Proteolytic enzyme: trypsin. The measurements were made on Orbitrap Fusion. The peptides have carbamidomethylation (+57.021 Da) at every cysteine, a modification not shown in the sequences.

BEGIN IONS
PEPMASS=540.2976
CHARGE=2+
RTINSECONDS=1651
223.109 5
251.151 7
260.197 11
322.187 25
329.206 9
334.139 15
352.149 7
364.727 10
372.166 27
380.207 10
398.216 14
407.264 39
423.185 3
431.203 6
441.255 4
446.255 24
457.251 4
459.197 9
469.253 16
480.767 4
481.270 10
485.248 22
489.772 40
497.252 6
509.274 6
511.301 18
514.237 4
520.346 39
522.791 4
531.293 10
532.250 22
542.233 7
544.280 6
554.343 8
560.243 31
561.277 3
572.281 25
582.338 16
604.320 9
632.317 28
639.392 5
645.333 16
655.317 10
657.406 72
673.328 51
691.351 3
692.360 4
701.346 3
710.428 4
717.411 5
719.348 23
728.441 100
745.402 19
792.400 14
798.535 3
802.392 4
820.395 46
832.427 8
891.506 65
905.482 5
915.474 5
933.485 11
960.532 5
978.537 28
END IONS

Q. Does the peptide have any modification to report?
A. Nope.

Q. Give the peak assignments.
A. {"y(2) +LK": 260.197, "y(3) +F": 407.264, "y(4) +L": 520.346, "y(5) +H": 657.406, "y(5)++": 329.206, "y(6) +A": 728.441, "y(6)++": 364.727, "y(7) +Y": 891.506, "y(7)++": 446.255, "y(8) +S": 978.537, "y(8)++": 489.772, "b(3) +TSY": 352.149, "b(4) +A": 423.185, "b(5) +H": 560.243, "b(6) +L": 673.328, "b(7) +F": 820.395, "b(8) +L": 933.485, "y(8)-H2O": 960.532, "y(8)-H2O++": 480.767, "b(3)-H2O": 334.139, "b(5)-H2O": 542.233, "b(6)-H2O": 655.317, "b(7)-H2O": 802.392, "b(8)-H2O": 915.474, "a(5)": 532.250, "a(6)": 645.333, "a(7)": 792.400, "a(8)": 905.482, "p-H2O++": 531.293, "internal HL": 251.151, "internal AHL": 322.187, "internal YAH": 372.166, "internal HLF": 398.216, "internal SYAH": 459.197, "internal AHLF": 469.253, "internal YAHL": 485.248, "internal HLFL": 511.301}

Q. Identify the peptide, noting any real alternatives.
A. {"TSYAHLFLK": 0.99}

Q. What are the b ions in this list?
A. b3, b4, b5, b6, b7 and b8.